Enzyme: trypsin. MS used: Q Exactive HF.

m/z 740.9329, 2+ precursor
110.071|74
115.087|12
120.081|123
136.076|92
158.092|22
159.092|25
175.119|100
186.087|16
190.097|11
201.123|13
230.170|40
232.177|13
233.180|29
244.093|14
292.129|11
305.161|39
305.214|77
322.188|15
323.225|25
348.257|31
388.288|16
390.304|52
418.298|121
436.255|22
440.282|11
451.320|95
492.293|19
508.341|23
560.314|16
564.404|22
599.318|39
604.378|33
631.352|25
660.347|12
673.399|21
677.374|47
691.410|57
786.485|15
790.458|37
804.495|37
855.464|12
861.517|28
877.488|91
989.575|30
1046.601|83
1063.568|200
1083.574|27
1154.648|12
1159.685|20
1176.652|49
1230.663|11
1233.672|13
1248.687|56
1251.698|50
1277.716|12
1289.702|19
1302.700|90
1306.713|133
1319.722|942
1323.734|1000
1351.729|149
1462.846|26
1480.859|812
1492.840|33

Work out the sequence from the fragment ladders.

The precursor sits at m/z 740.9329 with charge 2+, so the neutral mass is 1479.851 Da.

y-ion series, C-terminus onward, starting at 19.018 (water plus a proton):
y1 175.119: +156.101 = R
y2 322.188: +147.069 = F
y4 492.293: +170.105 = a gap consistent with A + V, or G + L/I
y6 677.374: +185.081 = a gap consistent with A + N, or G + Q
y7 790.458: +113.084 = L/I
y8 877.488: +87.030 = S
y9 1063.568: +186.080 = W
Final y -> MH+: 417.29 = L/I with the terminal +304.21

b ladder, read from the N-terminal end, beginning with a proton (1.007):
b1 418.298: +417.291 = L/I with the terminal +304.21
b2 604.378: +186.080 = W
b3 691.410: +87.032 = S
b4 804.495: +113.085 = L/I
b5 861.517: +57.022 = G
b6 989.575: +128.058 = Q
b7 1046.601: +57.026 = G
b8 1159.685: +113.084 = L/I
Spacing between the final b ion and MH+ minus water: 303.16 = a gap consistent with F + R

We match the spectrum to [TMTpro]-LWSLGQGIFR, calculated mass 1479.852 Da. Caveat: nothing in these steps tells L from I.

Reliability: 0.99
Assigned peaks:
imm. F	120.081
y1-17	158.092
imm. W	159.092
y1	175.119
y2-17	305.161
tag ion	305.214
y2	322.188
a1	390.304
b1	418.298
y4	492.293
b2	604.378
y6-17	660.347
b3-18	673.399
y6	677.374
b3	691.410
b4-18	786.485
y7	790.458
b4	804.495
b5	861.517
y8	877.488
b6	989.575
b7	1046.601
y9	1063.568
b8	1159.685
p	1480.859